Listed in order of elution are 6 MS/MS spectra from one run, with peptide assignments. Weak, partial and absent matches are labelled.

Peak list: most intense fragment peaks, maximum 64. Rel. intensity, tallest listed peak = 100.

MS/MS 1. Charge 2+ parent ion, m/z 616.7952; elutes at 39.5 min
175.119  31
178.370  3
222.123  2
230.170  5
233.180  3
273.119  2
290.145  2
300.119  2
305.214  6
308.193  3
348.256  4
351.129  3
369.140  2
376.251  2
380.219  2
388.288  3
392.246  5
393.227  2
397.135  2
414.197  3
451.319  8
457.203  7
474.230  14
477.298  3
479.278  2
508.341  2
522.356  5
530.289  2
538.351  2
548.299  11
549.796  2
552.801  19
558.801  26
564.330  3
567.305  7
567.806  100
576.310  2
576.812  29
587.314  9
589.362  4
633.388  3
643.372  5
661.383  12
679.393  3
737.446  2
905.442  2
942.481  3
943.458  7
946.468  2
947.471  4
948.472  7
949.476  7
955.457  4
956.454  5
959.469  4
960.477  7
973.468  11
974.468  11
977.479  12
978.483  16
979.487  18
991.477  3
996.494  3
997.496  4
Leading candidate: (tmtpro)-SSS(ph)LPSDR, 0.98
Chemical formula: C41[13C]7H83N12[15N]2O21P; Error: -1.0 ppm; Species: Mus musculus
Fragment assignments:
m/z 175.119: y1
m/z 273.119: y2-NH3
m/z 290.145: y2
m/z 300.119: internal-PSD
m/z 305.214: intact tag
m/z 392.246: b1
m/z 457.203: y4-NH3
m/z 474.230: y4
m/z 479.278: b2
m/z 548.299: b3-H3PO4
m/z 567.806: parent-H3PO4²⁺
m/z 587.314: y5
m/z 661.383: b4-H3PO4

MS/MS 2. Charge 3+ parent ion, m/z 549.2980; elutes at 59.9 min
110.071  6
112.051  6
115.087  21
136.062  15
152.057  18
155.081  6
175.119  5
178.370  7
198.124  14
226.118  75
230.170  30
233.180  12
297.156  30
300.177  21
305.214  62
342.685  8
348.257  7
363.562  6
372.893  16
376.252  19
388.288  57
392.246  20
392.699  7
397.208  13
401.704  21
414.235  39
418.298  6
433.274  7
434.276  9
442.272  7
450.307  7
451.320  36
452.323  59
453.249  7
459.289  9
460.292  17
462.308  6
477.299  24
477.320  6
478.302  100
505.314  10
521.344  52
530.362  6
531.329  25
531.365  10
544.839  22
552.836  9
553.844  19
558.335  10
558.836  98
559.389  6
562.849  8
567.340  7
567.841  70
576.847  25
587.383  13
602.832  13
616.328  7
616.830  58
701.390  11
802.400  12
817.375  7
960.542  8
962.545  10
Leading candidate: not identified

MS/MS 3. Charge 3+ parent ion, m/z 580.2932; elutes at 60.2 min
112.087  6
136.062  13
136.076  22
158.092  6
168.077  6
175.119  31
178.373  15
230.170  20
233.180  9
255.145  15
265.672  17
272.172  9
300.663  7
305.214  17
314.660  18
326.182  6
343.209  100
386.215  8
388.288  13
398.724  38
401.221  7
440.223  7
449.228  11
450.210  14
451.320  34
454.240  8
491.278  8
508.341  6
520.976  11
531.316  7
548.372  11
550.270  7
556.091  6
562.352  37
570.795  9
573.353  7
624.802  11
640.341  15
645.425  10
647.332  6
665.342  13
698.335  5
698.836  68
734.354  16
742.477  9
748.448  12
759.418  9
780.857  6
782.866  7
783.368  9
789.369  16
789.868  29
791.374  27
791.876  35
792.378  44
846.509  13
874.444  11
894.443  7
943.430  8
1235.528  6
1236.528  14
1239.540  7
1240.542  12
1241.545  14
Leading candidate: (tmtpro)-GESSYDRLS(-h2o)DAPR, 0.50; else (tmtpro)-GESSYDRLSD(-h2o)APR, 0.40
Species: Mus musculus
Fragment assignments, taking the likeliest candidate:
m/z 112.087: imm R-NH3
m/z 136.076: imm Y
m/z 158.092: y1-NH3
m/z 175.119: y1
m/z 255.145: y2-NH3
m/z 272.172: y2
m/z 305.214: intact tag
m/z 326.182: y3-NH3
m/z 343.209: y3
m/z 398.724: y7²⁺
m/z 440.223: y4-H2O
m/z 454.240: internal-DRLS(-h2o)
m/z 491.278: b2
m/z 550.270: b7²⁺
m/z 624.802: y11²⁺
m/z 640.341: y6
m/z 647.332: b4-H2O
m/z 665.342: b4
m/z 698.836: b10²⁺
m/z 734.354: b11²⁺
m/z 894.443: y8-NH3
m/z 943.430: b6

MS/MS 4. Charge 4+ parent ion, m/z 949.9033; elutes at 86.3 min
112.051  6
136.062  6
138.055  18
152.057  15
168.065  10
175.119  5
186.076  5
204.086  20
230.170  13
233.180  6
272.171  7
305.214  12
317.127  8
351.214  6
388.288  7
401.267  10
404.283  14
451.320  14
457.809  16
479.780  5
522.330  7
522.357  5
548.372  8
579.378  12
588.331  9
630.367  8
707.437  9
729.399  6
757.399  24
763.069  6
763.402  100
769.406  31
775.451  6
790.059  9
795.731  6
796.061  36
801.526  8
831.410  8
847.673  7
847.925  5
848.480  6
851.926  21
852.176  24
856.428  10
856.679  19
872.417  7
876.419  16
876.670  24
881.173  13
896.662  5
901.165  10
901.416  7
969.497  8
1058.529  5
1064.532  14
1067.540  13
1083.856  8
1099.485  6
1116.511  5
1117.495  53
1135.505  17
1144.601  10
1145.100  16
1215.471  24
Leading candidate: (tmtpro)-VS(ph)DSES(ph)EDPPRPQAS(ph)DS(ph)ESEELPK(tmtpro)PR, 0.35; else (tmtpro)-VS(ph)DS(ph)ESEDPPRPQAS(ph)DS(ph)ESEELPK(tmtpro)PR, 0.30; else (tmtpro)-VSDS(ph)ES(ph)EDPPRPQAS(ph)DS(ph)ESEELPK(tmtpro)PR, 0.05; else (tmtpro)-VS(ph)DSES(ph)EDPPRPQAS(ph)DSES(ph)EELPK(tmtpro)PR, 0.05
Fragment assignments, taking the likeliest candidate:
m/z 175.119: y1
m/z 272.171: y2
m/z 305.214: intact tag
m/z 401.267: y4²⁺
m/z 404.283: b1
m/z 457.809: y5²⁺
m/z 522.330: y6²⁺
m/z 588.331: b3-H3PO4
m/z 630.367: y8²⁺
m/z 729.399: y10-H3PO4²⁺
m/z 801.526: y4
m/z 1215.471: b8-H3PO4

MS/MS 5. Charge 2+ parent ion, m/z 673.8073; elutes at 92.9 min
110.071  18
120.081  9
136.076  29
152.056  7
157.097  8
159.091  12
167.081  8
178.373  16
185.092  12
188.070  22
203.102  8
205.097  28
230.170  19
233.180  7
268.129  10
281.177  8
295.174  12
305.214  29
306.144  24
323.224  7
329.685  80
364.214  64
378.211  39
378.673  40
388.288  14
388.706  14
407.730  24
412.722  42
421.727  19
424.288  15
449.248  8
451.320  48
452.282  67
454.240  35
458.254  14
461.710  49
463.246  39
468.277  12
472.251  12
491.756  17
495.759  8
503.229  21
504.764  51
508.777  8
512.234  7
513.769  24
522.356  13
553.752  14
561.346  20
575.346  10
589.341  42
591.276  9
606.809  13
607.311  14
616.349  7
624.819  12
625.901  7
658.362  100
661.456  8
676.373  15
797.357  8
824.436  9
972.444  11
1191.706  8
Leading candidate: (tmtpro)-FHS(ph)PSTTW, 0.99
Chemical formula: C53[13C]7H85N12[15N]2O19P; Error: -2.1 ppm; Species: Mus musculus
Fragment assignments:
m/z 110.071: imm H
m/z 120.081: imm F
m/z 159.091: imm W
m/z 205.097: y1
m/z 305.214: intact tag
m/z 306.144: y2
m/z 378.211: b4-H3PO4²⁺
m/z 421.727: b5-H3PO4²⁺
m/z 424.288: a1
m/z 452.282: b1
m/z 461.710: b5-H2O²⁺
m/z 472.251: b6-H3PO4²⁺
m/z 512.234: b6-H2O²⁺
m/z 561.346: a2
m/z 589.341: b2
m/z 591.276: y5
m/z 624.819: parent-H3PO4²⁺
m/z 658.362: b3-H3PO4
m/z 797.357: y7-H3PO4

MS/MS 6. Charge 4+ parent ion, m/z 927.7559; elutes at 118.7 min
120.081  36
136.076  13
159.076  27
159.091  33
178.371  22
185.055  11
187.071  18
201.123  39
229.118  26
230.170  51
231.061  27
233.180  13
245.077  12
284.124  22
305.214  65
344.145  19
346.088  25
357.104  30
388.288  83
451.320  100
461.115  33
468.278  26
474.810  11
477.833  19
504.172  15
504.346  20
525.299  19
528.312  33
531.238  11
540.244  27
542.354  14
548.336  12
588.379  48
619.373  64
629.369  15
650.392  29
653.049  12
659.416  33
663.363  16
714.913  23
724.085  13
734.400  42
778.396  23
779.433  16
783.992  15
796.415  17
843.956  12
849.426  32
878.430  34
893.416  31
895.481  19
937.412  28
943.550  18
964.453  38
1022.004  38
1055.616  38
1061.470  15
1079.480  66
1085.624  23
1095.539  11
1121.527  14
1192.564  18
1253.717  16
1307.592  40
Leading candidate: (tmtpro)-K(tmtpro)GS(ph)K(tmtpro)VGDFGDAVNWPTPGEIAHK(tmtpro) as its M+1 isotope, 0.85
Chemical formula: C140[13C]28H265N34[15N]8O48P; Species: Mus musculus
Fragment assignments:
m/z 120.081: imm F
m/z 159.091: imm W
m/z 284.124: internal-PGE
m/z 305.214: intact tag
m/z 451.320: y1
m/z 528.312: y7²⁺
m/z 588.379: y2
m/z 659.416: y3
m/z 783.992: b7-H3PO4²⁺
m/z 943.550: b10-H3PO4²⁺
m/z 1055.616: y7
m/z 1085.624: b13-H3PO4²⁺
m/z 1253.717: y9

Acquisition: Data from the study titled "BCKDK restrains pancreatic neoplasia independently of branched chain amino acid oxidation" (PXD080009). Species sampled: Mus musculus. Mouse pancreas tissue from a KRAS G12D PanIN model was analysed to study the role of BCKDK and BCKDH complex loss in pancreatic neoplasia. Phosphopeptides were enriched and quantified with TMT 16-plex labelling. Experimental condition: material: pancreas tissue; extract: phosphopeptide enrichment (Fe-NTA). The digestion used trypsin. Note that the data were acquired on Orbitrap Fusion Lumos with HCD fragmentation.